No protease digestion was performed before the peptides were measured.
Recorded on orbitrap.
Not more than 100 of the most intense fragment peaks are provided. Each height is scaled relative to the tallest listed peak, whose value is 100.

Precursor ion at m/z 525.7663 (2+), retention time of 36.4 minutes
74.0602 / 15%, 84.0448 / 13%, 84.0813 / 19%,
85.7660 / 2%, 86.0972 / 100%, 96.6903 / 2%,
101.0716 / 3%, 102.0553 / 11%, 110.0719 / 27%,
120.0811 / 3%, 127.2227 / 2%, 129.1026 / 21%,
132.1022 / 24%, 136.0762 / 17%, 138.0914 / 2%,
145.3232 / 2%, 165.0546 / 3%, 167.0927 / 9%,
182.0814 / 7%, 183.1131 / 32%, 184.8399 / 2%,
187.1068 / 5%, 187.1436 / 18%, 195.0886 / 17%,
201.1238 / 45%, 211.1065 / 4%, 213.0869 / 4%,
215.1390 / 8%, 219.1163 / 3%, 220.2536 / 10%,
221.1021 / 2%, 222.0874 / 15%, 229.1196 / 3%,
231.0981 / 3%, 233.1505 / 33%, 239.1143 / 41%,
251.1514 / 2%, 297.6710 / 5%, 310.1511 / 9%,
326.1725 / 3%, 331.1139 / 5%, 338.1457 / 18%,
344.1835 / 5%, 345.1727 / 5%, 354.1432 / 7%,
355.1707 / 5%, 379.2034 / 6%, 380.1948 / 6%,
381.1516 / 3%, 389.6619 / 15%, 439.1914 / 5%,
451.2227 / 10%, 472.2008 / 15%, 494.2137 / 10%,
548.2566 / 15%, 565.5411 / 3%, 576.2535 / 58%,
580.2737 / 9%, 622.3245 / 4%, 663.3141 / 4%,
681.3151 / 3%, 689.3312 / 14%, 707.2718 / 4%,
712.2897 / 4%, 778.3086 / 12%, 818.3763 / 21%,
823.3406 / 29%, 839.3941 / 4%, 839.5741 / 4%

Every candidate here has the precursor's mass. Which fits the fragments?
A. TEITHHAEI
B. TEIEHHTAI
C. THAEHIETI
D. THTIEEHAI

C fits best.

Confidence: 99%
Labelled peaks:
  86.0972 L/I immonium
  576.2535 b5
  239.1143 b2
  233.1505 y2
  110.0719 H immonium
  132.1022 y1
  818.3763 b7
  338.1457 int HAE
  74.0602 a1
  548.2566 a5
  689.3312 b6
  84.0448 E-H2O immonium
  102.0553 E immonium
  310.1511 b3
  215.1390 y2-H2O
  380.1948 int EHI
  344.1835 y3-H2O
  439.1914 b4
  345.1727 b6++
  213.0869 int ET-H2O
  231.0981 int ET
  251.1514 int HI
  221.1021 b2-H2O